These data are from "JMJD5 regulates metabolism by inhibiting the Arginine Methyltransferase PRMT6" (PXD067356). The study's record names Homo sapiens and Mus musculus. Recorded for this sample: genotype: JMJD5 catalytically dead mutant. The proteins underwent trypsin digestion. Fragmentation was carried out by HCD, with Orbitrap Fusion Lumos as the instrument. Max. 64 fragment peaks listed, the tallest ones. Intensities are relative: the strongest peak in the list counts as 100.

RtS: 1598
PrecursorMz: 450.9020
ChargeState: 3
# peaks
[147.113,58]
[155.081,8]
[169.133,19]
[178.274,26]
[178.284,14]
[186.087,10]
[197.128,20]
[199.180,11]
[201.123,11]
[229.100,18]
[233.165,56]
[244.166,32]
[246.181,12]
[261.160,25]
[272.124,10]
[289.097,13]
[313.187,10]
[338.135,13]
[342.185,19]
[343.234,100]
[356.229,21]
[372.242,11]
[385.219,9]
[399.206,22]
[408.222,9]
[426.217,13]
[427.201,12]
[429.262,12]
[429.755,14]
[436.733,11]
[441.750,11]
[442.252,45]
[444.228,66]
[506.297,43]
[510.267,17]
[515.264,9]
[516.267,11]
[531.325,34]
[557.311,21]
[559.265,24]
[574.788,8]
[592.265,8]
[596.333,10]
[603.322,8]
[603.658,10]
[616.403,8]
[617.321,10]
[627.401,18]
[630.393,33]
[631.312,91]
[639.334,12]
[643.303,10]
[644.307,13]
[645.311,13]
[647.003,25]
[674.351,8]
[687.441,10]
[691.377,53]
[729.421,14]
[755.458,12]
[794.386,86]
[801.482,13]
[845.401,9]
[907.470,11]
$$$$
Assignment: KSPMLCGQYPVK
Chance of being right: 0.99
Modified residues: none
Error: +0.4 ppm
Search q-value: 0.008
Neutral mass: 1349.684 Da
Ion assignments: 147.113 [y1]; 246.181 [y2]; 289.097 [int CGQ]; 313.187 [b3]; 342.185 [int PML]; 343.234 [y3]; 426.217 [b4-H2O]; 427.201 [b4-NH3]; 444.228 [b4]; 506.297 [y4]; 557.311 [b5]; 674.351 [y6-NH3]; 691.377 [y6]; 794.386 [y7]; 845.401 [b8]; 907.470 [y8]